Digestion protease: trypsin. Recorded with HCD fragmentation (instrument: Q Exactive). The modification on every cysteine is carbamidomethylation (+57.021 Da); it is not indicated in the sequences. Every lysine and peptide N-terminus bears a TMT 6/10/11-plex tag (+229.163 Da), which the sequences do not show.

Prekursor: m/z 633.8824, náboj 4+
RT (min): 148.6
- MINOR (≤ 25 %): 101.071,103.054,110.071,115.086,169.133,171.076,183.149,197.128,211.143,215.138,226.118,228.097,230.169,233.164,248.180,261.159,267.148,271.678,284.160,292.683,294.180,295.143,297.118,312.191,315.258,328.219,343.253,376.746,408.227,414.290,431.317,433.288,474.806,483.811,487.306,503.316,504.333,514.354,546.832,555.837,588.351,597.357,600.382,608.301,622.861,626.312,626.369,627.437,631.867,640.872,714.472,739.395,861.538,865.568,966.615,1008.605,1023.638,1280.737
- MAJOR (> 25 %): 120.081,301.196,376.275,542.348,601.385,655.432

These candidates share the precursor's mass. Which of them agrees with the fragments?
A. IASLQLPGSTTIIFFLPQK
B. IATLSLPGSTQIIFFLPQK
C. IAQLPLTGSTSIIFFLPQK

The answer is C. Matched b and y ions: 9 for A, 9 for B and 14 for C.

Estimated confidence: confident
What each peak is:
376.275,y1
504.333,y2
601.385,y3
301.196,y3 2+
714.472,y4
861.538,y5
1008.605,y6
343.253,b1
414.290,b2
542.348,b3
655.432,b4
865.568,b6
966.615,b7
1023.638,b8
487.306,y2-NH3
292.683,y3-NH3 2+
1280.737,b11-H2O
315.258,a1
514.354,a3
627.437,a4
183.149,internal LP-CO
197.128,internal LT-H2O
211.143,internal LP
215.138,internal LT
226.118,internal PQ
233.164,internal IF-CO
261.159,internal IF
267.148,internal FF-CO
294.180,internal PLT-H2O
295.143,internal FF
312.191,internal PLT
408.227,internal IFF
101.071,immonium Q
120.081,immonium F
230.169,tag ion